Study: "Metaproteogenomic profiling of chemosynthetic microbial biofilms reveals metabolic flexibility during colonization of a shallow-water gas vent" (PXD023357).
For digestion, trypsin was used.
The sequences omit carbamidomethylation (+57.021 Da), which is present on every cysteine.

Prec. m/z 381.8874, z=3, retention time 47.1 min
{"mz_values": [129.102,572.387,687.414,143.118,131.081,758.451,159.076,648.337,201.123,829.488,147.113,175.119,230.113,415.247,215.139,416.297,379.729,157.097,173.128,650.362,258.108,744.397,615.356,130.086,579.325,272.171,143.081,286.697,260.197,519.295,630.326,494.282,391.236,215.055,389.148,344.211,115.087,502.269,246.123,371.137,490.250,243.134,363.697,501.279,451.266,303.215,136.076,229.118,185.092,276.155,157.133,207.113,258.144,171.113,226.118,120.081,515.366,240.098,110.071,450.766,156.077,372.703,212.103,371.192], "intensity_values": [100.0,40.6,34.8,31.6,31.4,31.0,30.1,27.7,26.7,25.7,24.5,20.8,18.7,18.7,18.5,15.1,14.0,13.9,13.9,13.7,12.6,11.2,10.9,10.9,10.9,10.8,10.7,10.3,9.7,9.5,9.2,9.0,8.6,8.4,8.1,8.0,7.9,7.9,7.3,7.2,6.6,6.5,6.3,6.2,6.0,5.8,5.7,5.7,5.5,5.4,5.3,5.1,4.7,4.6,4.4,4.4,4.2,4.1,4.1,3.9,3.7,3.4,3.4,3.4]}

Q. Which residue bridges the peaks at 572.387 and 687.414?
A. The separation is 115.027, consistent with aspartate (D) at residue mass 115.027.

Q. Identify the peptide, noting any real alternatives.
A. GVSAAADGVIKR (confidence 99%)

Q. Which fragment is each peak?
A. 175.119: y1, 303.215: y2, 416.297: y3, 515.366: y4, 572.387: y5, 286.697: y5(2+), 687.414: y6, 344.211: y6(2+), 758.451: y7, 379.729: y7(2+), 829.488: y8, 415.247: y8(2+), 450.766: y9(2+), 494.282: y10(2+), 157.097: b2, 226.118: b3-H2O, 129.102: a2, 115.087: int. AA-CO, 131.081: int. SA-CO, 143.081: int. AA, 159.076: int. SA, 212.103: int. SAA-H2O, 230.113: int. SAA, 258.108: int. AAD, 258.144: int. VSA

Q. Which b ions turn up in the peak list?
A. b2.

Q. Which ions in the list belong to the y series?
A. y1, y2, y3, y4, y5, y6, y7, y8, y9 and y10.

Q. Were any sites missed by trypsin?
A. Number missed: 1, directly after K11.